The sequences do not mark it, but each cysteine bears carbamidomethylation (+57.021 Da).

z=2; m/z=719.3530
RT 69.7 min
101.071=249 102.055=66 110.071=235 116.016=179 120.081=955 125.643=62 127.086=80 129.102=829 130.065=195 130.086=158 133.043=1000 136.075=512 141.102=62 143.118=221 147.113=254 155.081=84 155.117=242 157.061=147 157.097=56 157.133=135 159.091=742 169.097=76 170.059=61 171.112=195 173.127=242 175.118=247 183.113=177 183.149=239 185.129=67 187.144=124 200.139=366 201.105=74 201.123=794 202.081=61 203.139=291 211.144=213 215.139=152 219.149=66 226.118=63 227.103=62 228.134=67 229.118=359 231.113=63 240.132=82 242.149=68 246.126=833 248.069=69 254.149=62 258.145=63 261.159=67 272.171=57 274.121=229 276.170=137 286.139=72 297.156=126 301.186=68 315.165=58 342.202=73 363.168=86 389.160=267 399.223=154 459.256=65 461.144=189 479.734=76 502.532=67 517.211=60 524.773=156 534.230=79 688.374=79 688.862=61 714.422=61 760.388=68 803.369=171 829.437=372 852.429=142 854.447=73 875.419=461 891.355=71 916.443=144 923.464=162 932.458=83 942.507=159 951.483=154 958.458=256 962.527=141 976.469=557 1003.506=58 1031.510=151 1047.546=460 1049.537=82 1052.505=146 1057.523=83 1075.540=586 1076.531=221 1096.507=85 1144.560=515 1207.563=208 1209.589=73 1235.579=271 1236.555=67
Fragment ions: 203.139: y2; 363.168: y3; 1096.507: y9; 1209.589: y10; 229.118: b2; 342.202: b3; 760.388: b6; 875.419: b7; 976.469: b8; 1075.540: b9; 1235.579: b10; 185.129: y2-H2O; 958.458: b8-H2O; 479.734: b8-H2O(2+); 1057.523: b9-H2O; 201.123: a2; 1047.546: a9; 534.230: internal-FRDD; 120.081: immonium F; 133.043: immonium C(cam)
Hits:
- DLLFRDDTVCLA, probability 99%
Mods: only the fixed ones; Elemental formula: C62H100N16O21S; Calculated mass: 1436.6970 Da; Mass error: -3.8 ppm; Backbone bonds with an ion: 7 of 11; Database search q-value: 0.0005; Source protein: Serotransferrin (TF, P02787); Protein positions: 647-658; Measured neutral mass: 1436.691 Da; Termini: one end was not made by the enzyme; Residues the ladder does not order: D1-L2, F4-D6, L11-A12

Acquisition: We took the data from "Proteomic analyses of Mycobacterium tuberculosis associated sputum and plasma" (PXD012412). The study covers Mycobacterium tuberculosis and Homo sapiens. Experimental condition: extract: FASP tryptic digest. Peptides were generated by digestion with trypsin. These are HCD spectra acquired on Q Exactive.